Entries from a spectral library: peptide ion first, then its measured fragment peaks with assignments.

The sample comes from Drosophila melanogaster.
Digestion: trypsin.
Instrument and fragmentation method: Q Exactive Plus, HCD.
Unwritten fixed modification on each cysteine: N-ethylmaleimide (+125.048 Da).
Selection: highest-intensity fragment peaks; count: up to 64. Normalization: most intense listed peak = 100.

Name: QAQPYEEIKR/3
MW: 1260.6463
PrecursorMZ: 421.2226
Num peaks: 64
101.07 49 a1
102.06 15 immonium E
110.07 4
115.09 3
129.07 4
129.10 19
130.09 3
136.08 41 immonium Y
147.11 7
149.02 3
154.10 5
155.08 22
172.11 7 a2
175.12 25 y1
181.10 4
182.09 11 b2-H2O
183.08 20 b2-NH3
200.10 21 b2
204.11 3
208.65 11 y3^2+
209.09 5
226.16 4
233.13 23 internal PY-CO
244.17 22
261.12 7 internal PY
264.17 8 y4-H2O^2+
271.64 17
283.14 6
293.11 3 internal YE
303.21 13 y2
310.15 27 b3-H2O
311.14 19 b3-NH3
312.10 6
312.17 8 y7^3+
328.16 3 b3
328.69 5 y5-H2O^2+
337.70 4 y5^2+
348.85 6
363.68 5
390.17 4 internal PYE
401.22 3
407.20 13 b4-H2O
409.22 5
415.22 74 parent-H2O^3+
416.30 13 y3
419.23 16 y6^2+
425.19 3
458.75 3 y7-H2O^2+
467.75 100 y7^2+
514.27 3
518.26 4
522.78 14 y8-H2O^2+
523.27 33 y8-NH3^2+
545.34 23 y4
554.23 3
570.27 5 b5-H2O
599.29 7
656.37 6 y5-H2O
674.38 40 y5
699.31 5 b6-H2O
797.39 5
828.35 3 b7-H2O
837.45 21 y6
934.50 8 y7
Estimated probability: 0.99

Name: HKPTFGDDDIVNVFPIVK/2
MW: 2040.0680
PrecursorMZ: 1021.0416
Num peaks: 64
147.11 7 y1
175.12 4
183.15 3 internal PI-CO
197.32 2
197.33 5
197.44 4
199.11 2 internal PT
211.14 5 internal PI
231.12 3
246.18 8 y2
248.15 31 b2-H2O
260.20 5
266.16 76 b2
310.21 5 internal PIV
456.32 37 y4
460.31 3
518.23 3 internal PTFGD
603.39 12 y5
611.33 3 b5
633.25 3 internal PTFGDD
647.35 3
670.32 4 b12^2+
702.46 3 y6
719.85 5 b13^2+
783.38 4 b7
793.39 6 b14^2+
816.50 8 y7
841.91 2 b15^2+
888.46 31 y16^2+
898.95 4
905.17 4
915.57 3 y8
947.99 3 b17^2+
948.97 3
952.51 13 y17^2+
960.43 4
997.96 12
999.45 9
999.79 10
1000.12 7
1012.03 4 parent-H2O^2+
1013.43 3 b9
1015.11 2
1028.65 5 y9
1074.47 3
1076.49 2
1143.68 4 y10
1173.54 8
1225.59 3 b11
1258.71 5 y11
1289.59 3
1303.59 3
1320.61 6
1430.76 7 y13
1436.66 3
1438.70 7 b13
1577.82 4 y14
1585.77 18 b14
1629.82 2
1678.87 2 y15
1757.92 4 y16-H2O
1758.90 4 y16-NH3
1775.92 100 y16
1795.90 2 b16
Estimated probability: 0.99